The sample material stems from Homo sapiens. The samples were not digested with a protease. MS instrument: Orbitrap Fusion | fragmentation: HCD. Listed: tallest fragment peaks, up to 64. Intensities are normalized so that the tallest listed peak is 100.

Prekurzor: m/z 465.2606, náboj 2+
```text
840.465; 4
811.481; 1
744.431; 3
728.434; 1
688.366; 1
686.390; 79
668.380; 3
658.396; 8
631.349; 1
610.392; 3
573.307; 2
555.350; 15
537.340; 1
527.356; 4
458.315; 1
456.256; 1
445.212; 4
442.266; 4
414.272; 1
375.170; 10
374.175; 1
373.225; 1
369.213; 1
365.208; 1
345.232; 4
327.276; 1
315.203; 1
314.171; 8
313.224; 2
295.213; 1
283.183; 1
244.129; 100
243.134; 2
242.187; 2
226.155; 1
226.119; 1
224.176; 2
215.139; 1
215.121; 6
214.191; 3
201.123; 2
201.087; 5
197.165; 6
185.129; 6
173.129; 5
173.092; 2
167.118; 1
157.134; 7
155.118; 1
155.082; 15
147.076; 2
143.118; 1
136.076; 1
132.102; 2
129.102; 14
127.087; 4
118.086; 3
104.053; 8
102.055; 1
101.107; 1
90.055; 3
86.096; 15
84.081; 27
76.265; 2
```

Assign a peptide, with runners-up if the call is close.
KIAELMPGA
How sure: 0.99

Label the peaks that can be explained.
Imm-K-NH3: 84.081
Imm-L/I: 86.096
y1: 90.055
a1: 101.107
Imm-E: 102.055
Imm-M: 104.053
int. PG-CO: 127.087
y2: 147.076
int. PG: 155.082
int. IA-CO: 157.134
int. AE-CO: 173.092
int. IA: 185.129
int. AE: 201.087
a2: 214.191
int. EL-CO: 215.139
b2-H2O: 224.176
y3-H2O: 226.119
b2: 242.187
int. EL: 243.134
y3: 244.129
b3-H2O: 295.213
b3: 313.224
int. IAE: 314.171
int. ELM: 374.175
y4: 375.170
a4: 414.272
b4: 442.266
int. AELM: 445.212
precursor-H2O^2+: 456.256
a5: 527.356
b5-H2O: 537.340
b5: 555.350
a6: 658.396
b6-H2O: 668.380
b6: 686.390
b8: 840.465

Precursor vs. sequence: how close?
The error is +1.6 ppm, given a calculated m/z of 465.2599.

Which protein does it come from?
26S proteasome regulatory subunit 8 (PSMC5, P62195), residues 346 to 354.

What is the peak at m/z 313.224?
m/z 313.224 is assigned as b3, that is, the first 3 residues (KIA), charge 1+.